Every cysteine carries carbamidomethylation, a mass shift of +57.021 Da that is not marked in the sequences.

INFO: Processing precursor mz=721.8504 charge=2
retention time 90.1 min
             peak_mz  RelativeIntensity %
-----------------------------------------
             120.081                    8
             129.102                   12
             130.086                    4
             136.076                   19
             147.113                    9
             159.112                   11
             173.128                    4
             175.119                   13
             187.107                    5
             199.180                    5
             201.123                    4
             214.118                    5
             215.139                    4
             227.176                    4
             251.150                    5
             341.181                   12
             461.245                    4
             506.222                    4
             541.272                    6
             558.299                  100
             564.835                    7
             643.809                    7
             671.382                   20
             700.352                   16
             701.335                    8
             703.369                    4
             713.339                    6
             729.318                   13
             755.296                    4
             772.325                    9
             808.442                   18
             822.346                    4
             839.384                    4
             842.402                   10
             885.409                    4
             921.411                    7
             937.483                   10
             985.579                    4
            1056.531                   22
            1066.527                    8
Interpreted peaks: y(1) at 175.119, y(4) at 461.245, y(5) at 558.299, y(6) at 671.382, y(7) at 808.442, y(8) at 937.483, y(9) at 1066.527, y(11)^2+ at 643.809, b(2) at 214.118, b(4) at 506.222, b(6) at 772.325, b(7) at 885.409, y(5)-17 at 541.272, a(1) at 129.102, parent-17^2+ at 713.339, int. HI at 251.150, imm Y at 136.076
Proposed sequence: [Carbamyl]-LGYEEHIPGQTR
Certainty: near certain
Lower-ranked matches: n/a
Mods: carbamylation on the N-terminus
Bond coverage: 9 of 11
Protein match: Clustered mitochondria protein homolog (CLUH, O75153)
Organism: Homo sapiens
Observed mass: 1441.686 Da
Order taken from the database: G9-T11

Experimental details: The sample originates from Homo sapiens. Enzyme: trypsin. Fragmentation was carried out by HCD.